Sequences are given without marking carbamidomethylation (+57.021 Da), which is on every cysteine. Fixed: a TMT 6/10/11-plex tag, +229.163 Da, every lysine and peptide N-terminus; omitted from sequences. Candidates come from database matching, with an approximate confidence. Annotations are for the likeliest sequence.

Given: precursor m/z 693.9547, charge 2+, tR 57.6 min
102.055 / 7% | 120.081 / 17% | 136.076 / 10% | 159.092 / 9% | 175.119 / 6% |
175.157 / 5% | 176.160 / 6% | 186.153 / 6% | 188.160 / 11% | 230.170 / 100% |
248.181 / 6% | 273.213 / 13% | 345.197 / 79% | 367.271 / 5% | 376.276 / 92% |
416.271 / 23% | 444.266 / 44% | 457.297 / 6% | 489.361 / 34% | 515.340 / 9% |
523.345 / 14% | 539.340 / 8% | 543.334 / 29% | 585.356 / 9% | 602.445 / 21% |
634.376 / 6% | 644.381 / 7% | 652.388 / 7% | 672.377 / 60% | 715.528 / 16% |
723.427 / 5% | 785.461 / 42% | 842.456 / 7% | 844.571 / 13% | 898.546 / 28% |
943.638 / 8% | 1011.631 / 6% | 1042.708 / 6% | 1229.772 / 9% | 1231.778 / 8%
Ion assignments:
376.276: y1 +K
489.361: y2 +I
602.445: y3 +L
715.528: y4 +L
844.571: y5 +E
943.638: y6 +V
1042.708: y7 +V
345.197: b1 +D
444.266: b2 +V
543.334: b3 +V
672.377: b4 +E
785.461: b5 +L
898.546: b6 +L
1011.631: b7 +I
416.271: a2
515.340: a3
644.381: a4
102.055: Imm-E
230.170: cleaved tag
Proposed peptide: DVVELLIK
How sure: 0.50
Alternatives: DVVELLLK - 0.50
I/L variants: identical fragment masses.
Observed mass: 1385.895 Da

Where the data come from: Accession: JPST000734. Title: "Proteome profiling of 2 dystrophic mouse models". Sample organism: Mus musculus. Conditions of this sample: strain: C57BL/6 background; material: tibialis anterior muscle; health: mixed: healthy and Duchenne muscular dystrophy models; time: 16 weeks of age; multiplexed genotypes: wild type, mdx, mdx52 (3 mice each); fraction: IEF fraction 36. The proteins were cleaved with trypsin. Mass spectrometer: Q Exactive. Fragmentation method: HCD.